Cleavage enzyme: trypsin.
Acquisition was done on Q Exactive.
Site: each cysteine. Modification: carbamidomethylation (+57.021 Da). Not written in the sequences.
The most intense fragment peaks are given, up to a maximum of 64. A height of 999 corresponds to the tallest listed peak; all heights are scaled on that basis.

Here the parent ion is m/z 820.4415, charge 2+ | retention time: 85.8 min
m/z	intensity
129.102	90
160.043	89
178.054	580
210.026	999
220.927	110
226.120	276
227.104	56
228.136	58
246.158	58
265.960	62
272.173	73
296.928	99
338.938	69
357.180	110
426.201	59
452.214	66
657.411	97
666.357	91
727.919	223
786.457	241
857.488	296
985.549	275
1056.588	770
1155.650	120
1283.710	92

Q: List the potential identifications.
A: LNEQVAQAEAQLVAR (very high)

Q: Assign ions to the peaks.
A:
ion	m/z
b2	228.136
y2	246.158
b3	357.180
y6	657.411
y7	786.457
y8	857.488
y9	985.549
y10	1056.588
y11	1155.650
y12	1283.710

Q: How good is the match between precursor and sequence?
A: The m/z should be 820.4417 in theory, so the error is -0.3 ppm.

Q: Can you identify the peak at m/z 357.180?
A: The annotation at m/z 357.180 is b3, which stands for the first 3 residues (LNE), charge 1+.

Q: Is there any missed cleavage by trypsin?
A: Missed sites: 0.

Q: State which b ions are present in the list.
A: b2 and b3.